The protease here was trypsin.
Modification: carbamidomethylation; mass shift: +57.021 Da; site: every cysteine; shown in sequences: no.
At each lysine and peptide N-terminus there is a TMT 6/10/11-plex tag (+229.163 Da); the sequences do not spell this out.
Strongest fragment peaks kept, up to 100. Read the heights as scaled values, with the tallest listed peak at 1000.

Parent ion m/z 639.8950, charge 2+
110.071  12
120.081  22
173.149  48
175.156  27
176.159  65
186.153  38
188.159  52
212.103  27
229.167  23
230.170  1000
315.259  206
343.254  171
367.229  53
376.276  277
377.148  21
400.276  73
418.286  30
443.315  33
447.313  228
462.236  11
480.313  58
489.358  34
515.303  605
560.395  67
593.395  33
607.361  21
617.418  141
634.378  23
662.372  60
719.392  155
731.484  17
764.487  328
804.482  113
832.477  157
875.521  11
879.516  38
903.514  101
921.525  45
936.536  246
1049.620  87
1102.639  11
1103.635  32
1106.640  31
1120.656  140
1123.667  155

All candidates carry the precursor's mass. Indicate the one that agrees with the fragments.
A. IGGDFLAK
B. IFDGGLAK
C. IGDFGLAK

(C)
Matched fragment ions of the b and y series: 10 for A, 10 for B and 14 for C.

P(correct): 0.99
Annotation: 120.081 = imm(F), 230.170 = cleaved tag, 315.259 = a1+, 343.254 = b1+, 376.276 = y1+, 377.148 = int GDFG, 400.276 = b2+, 447.313 = y2+, 515.303 = b3+, 560.395 = y3+, 617.418 = y4+, 634.378 = a4+, 662.372 = b4+, 719.392 = b5+, 764.487 = y5+, 804.482 = a6+, 832.477 = b6+, 875.521 = a7+, 879.516 = y6+, 903.514 = b7+, 936.536 = y7+